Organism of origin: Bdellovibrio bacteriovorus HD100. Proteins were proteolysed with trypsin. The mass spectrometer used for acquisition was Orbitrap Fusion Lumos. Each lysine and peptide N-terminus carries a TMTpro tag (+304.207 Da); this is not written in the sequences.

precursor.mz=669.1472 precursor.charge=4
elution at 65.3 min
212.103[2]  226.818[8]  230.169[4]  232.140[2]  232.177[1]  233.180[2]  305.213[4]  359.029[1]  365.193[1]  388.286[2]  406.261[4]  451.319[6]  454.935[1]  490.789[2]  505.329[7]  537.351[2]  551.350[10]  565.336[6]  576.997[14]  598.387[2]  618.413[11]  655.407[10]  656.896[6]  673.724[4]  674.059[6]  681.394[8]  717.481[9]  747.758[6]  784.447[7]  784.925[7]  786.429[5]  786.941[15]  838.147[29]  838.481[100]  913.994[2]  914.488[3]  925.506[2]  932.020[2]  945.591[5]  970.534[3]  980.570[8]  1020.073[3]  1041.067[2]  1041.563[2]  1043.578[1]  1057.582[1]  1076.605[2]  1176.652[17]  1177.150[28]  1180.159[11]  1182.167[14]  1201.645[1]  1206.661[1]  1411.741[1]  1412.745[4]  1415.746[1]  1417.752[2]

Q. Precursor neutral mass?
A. 2672.560 Da, i.e. (m/z − 1.00728) × 4.

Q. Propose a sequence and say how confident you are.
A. TVIVLDRPNPAGRPVEGFK
ID confidence: confident, 99%
Lower-ranked matches: -

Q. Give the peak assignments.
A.
  305.213 cleaved tag
  406.261 b1+
  451.319 y1+
  490.789 y6++
  505.329 b2+
  551.350 b7++
  565.336 b13+++
  576.997 y13+++
  598.387 y2+
  618.413 b3+
  655.407 y3+
  656.896 b9++
  673.724 b16+++
  674.059 b16+++ 13C
  681.394 y10++
  717.481 b4+
  784.447 y4+
  786.941 y12++
  913.994 y14-NH3++
  914.488 y14-NH3++ 13C
  945.591 b6+
  970.534 y15-NH3++
  980.570 y6+
  1020.073 y16-NH3++
  1076.605 y17-NH3++